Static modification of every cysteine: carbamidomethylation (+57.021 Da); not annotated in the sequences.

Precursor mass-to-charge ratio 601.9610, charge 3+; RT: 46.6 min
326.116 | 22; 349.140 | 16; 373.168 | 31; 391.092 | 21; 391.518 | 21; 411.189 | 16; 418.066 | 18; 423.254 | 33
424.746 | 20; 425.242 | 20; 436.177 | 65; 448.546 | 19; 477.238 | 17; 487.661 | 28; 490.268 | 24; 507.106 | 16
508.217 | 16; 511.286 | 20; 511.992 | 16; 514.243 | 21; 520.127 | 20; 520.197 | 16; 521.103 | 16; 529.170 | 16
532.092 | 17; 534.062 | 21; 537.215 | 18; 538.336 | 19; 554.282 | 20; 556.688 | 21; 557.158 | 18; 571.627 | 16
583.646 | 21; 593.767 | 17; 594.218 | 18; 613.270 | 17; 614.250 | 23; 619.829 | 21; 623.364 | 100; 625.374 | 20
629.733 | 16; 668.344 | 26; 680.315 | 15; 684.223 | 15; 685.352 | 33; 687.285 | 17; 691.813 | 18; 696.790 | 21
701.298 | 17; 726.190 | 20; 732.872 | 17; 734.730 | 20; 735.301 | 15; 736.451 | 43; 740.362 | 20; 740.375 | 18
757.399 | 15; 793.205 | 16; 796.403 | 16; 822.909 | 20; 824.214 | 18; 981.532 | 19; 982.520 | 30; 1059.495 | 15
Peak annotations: 423.254 [y(3)+]; 736.451 [y(6)+]; 436.177 [b(4)+]; 424.746 [y(7)-NH3++]; 740.375 [y(12)-NH3++]
What it could be:
#1 SGYQMEKDELLSYIK [0.60]
#2 other [0.40]
Measured neutral mass: 1802.861 Da

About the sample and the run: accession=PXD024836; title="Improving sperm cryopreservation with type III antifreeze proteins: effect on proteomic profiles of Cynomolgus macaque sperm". The sample: organism: Macaca fascicularis; material: sperm. Proteolysis was carried out with trypsin. Note that the instrument was timsTOF Pro.